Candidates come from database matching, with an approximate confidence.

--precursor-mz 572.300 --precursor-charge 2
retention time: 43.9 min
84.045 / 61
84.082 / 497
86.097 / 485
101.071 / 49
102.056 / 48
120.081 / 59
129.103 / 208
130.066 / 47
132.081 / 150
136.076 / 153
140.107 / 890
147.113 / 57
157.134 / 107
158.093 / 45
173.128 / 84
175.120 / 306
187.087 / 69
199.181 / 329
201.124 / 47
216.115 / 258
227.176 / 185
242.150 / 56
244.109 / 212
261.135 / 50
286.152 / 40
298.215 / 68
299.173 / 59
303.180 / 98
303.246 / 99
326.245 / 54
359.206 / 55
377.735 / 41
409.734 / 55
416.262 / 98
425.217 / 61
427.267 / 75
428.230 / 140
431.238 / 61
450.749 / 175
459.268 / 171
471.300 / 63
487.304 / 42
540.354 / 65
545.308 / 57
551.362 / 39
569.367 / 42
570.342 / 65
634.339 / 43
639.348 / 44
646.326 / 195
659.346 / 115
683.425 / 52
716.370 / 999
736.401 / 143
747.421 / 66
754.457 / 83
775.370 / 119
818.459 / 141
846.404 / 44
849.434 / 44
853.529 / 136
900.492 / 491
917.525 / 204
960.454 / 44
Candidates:
  GWK(prop)GNELQR	fairly high
PTMs: propionylation on K3 | Elemental formula: C50H78N16O15 | Calculated monoisotopic mass: 1142.5833 Da | Cleavages seen: 7 of 8 | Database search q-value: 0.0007 | Protein: Large ribosomal subunit protein mL51 (MRPL51, Q4U2R6)
Labelled peaks:
84.045 / 61 (imm E-18)
84.082 / 497 (unknown)
86.097 / 485 (imm L/I)
101.071 / 49 (imm Q)
102.056 / 48 (imm E)
120.081 / 59 (unknown)
129.103 / 208 (unknown)
130.066 / 47 (unknown)
132.081 / 150 (unknown)
136.076 / 153 (unknown)
140.107 / 890 (unknown)
147.113 / 57 (unknown)
157.134 / 107 (unknown)
158.093 / 45 (y1-17)
173.128 / 84 (unknown)
175.120 / 306 (y1)
187.087 / 69 (unknown)
199.181 / 329 (unknown)
201.124 / 47 (unknown)
216.115 / 258 (a2)
227.176 / 185 (unknown)
242.150 / 56 (unknown)
244.109 / 212 (b2)
261.135 / 50 (unknown)
286.152 / 40 (y2-17)
298.215 / 68 (unknown)
299.173 / 59 (unknown)
303.180 / 98 (y2)
303.246 / 99 (unknown)
326.245 / 54 (unknown)
359.206 / 55 (unknown)
377.735 / 41 (unknown)
409.734 / 55 (unknown)
416.262 / 98 (y3)
425.217 / 61 (unknown)
427.267 / 75 (unknown)
428.230 / 140 (b3)
431.238 / 61 (unknown)
450.749 / 175 (y7^2)
459.268 / 171 (unknown)
471.300 / 63 (unknown)
487.304 / 42 (unknown)
540.354 / 65 (unknown)
545.308 / 57 (y4)
551.362 / 39 (unknown)
569.367 / 42 (unknown)
570.342 / 65 (unknown)
634.339 / 43 (unknown)
639.348 / 44 (unknown)
646.326 / 195 (unknown)
659.346 / 115 (y5)
683.425 / 52 (unknown)
716.370 / 999 (y6)
736.401 / 143 (unknown)
747.421 / 66 (unknown)
754.457 / 83 (unknown)
775.370 / 119 (unknown)
818.459 / 141 (unknown)
846.404 / 44 (unknown)
849.434 / 44 (unknown)
853.529 / 136 (unknown)
900.492 / 491 (y7)
917.525 / 204 (unknown)
960.454 / 44 (unknown)

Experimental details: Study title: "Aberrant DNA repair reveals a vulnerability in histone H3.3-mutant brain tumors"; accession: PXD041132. This sample is of Homo sapiens origin. Recorded for this sample: strain: U2OS; material: cells (histone gel bands from total extract). Enzymatic digestion was performed using trypsin. The mass spectrometer used was Q Exactive HF, with HCD as the fragmentation method.